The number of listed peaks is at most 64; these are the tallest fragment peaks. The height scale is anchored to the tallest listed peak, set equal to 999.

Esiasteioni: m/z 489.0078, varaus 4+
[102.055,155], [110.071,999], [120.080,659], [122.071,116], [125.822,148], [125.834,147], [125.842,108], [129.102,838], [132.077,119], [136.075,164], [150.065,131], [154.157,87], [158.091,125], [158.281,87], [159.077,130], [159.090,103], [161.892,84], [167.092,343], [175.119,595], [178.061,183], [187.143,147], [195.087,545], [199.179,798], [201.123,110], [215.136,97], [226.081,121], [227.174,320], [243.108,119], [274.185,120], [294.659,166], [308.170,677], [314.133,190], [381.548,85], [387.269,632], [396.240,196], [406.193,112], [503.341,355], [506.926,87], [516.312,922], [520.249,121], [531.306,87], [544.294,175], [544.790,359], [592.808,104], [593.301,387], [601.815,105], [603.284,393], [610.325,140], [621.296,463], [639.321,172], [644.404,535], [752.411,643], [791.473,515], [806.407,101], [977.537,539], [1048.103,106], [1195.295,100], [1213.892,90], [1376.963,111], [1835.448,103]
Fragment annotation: 110.071 H immonium, 516.312 y4, 308.170 b3, 120.080 F immonium, 387.269 y3, 175.119 y1, 195.087 internal GH, 977.537 y8, 644.404 y5, 791.473 y6, 621.296 b6, 603.284 b6-H2O, 593.301 a6, 544.790 y9-NH3^2+, 167.092 internal GH-CO, 396.240 y6^2+, 314.133 internal PDT, 544.294 y9-H2O^2+, 102.055 E immonium, 187.143 internal TL-CO, 610.325 y10^2+, 158.091 y1-NH3, 520.249 b5, 274.185 y2, 243.108 internal NQ, 215.136 internal TL
What it could be:
1. LGHPDTLNQGEFKELVR (prob. 0.99)
Theoretical neutral mass: 1952.0116 Da | Bonds covered: 11 of 16 | Source protein: Protein S100-A9 (S100A9, P06702) | Residues: 26-42 | Protein's organism: Homo sapiens | Measured neutral mass: 1952.002 Da

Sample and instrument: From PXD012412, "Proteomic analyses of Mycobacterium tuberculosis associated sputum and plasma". The study covers Mycobacterium tuberculosis and Homo sapiens. Sample conditions: extract: FASP tryptic digest. The peptides come from proteins digested with trypsin. Run on Q Exactive, fragmented with HCD.